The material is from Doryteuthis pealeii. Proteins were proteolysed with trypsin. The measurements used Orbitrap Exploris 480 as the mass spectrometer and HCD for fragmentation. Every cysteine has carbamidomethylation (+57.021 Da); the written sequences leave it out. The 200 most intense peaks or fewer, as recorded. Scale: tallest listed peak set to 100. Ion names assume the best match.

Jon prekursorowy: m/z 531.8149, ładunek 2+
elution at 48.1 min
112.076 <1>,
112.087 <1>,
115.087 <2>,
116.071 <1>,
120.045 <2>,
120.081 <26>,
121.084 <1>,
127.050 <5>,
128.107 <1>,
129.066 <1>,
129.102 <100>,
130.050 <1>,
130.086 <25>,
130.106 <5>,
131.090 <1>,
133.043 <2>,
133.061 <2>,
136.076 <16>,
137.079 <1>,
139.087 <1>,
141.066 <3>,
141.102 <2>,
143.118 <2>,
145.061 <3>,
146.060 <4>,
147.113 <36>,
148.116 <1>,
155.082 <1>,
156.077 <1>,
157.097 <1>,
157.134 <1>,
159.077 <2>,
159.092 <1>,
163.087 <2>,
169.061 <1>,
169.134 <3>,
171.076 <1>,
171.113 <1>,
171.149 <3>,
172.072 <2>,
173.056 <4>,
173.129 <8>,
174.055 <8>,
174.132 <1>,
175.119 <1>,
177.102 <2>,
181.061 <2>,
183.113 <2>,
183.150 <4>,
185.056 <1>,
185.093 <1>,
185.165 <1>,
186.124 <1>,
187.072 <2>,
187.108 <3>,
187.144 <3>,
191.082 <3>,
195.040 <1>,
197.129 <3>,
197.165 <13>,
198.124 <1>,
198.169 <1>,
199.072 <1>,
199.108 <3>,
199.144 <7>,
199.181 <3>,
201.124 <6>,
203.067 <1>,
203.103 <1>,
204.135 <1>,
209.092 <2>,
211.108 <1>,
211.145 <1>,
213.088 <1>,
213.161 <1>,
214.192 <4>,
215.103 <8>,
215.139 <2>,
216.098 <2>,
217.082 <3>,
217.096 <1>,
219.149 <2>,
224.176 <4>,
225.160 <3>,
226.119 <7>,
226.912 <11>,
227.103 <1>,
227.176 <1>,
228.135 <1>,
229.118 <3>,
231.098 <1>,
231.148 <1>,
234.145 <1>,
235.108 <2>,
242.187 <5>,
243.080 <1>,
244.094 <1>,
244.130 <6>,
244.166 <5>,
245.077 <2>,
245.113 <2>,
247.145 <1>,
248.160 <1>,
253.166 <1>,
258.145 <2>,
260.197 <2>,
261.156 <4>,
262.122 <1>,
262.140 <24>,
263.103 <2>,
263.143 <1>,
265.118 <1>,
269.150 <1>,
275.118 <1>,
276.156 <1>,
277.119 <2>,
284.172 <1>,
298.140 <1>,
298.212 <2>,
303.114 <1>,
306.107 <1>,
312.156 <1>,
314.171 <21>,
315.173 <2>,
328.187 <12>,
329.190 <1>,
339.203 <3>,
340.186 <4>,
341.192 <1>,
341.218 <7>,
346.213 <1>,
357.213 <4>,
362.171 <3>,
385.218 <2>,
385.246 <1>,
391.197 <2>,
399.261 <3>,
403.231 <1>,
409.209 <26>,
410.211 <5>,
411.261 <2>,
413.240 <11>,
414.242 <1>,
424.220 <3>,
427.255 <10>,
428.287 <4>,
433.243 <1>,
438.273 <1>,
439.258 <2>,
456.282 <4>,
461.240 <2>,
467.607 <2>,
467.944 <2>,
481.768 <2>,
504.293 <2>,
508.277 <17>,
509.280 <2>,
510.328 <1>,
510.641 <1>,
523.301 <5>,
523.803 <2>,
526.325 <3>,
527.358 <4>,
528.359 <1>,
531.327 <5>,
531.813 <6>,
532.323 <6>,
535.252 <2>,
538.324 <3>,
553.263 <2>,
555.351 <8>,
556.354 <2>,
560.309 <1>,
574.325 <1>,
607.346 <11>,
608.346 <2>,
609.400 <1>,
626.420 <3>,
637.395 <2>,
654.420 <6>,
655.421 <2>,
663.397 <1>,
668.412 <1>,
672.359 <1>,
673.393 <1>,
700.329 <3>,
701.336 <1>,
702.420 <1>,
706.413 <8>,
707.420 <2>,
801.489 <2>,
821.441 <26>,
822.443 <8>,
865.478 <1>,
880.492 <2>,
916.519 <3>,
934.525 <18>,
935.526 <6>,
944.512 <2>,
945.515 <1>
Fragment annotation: 147.113: y1, 262.140: y2, 409.209: y3, 508.277: y4, 607.346: y5, 706.413: y6, 821.441: y7, 934.525: y8, 242.187: b2, 357.213: b3, 456.282: b4, 555.351: b5, 654.420: b6, 801.489: b7, 916.519: b8, 129.102: y1-H2O, 130.086: y1-NH3, 244.130: y2-H2O, 245.113: y2-NH3, 391.197: y3-H2O, 224.176: b2-H2O, 225.160: b2-NH3, 339.203: b3-H2O, 340.186: b3-NH3, 438.273: b4-H2O, 439.258: b4-NH3, 538.324: b5-NH3, 637.395: b6-NH3, 214.192: a2, 428.287: a4, 527.358: a5, 626.420: a6, 523.301: parent-NH3^2+, 531.813: parent^2+, 171.149: int(VV-CO), 187.108: int(DV-CO), 199.144: int(VV), 201.124: int(LD-CO), 215.103: int(DV), 219.149: int(VF-CO), 229.118: int(LD), 235.108: int(FN(deam)-CO), 247.145: int(VF), 263.103: int(FN(deam)), 298.212: int(VVV), 314.171: int(DVV), 328.187: int(LDV), 346.213: int(VVF), 362.171: int(VFN(deam)), 413.240: int(DVVV), 427.255: int(LDVV), 461.240: int(VVFN(deam)), 120.081: immonium F, 121.084: immonium F isotope, 130.106: y1-H2O isotope, 131.090: y1-NH3 isotope, 148.116: y1 isotope, 263.143: y2 isotope, 315.173: int(DVV) isotope, 329.190: int(LDV) isotope, 341.192: b3-NH3 isotope, 410.211: y3 isotope, 414.242: int(DVVV) isotope, 509.280: y4 isotope, 523.803: parent-NH3^2+ isotope, 528.359: a5 isotope, 556.354: b5 isotope, 608.346: y5 isotope, 655.421: b6 isotope, 707.420: y6 isotope, 822.443: y7 isotope, 935.526: y8 isotope
Best candidate: KLDVVVFN(deam)K
Conf.: 0.99
Mods: deamidation on N8
Explained intensity: 67%
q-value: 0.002
Protein match: G protein-coupled receptor kinase (Q9N2R0)
Measured neutral mass: 1061.615 Da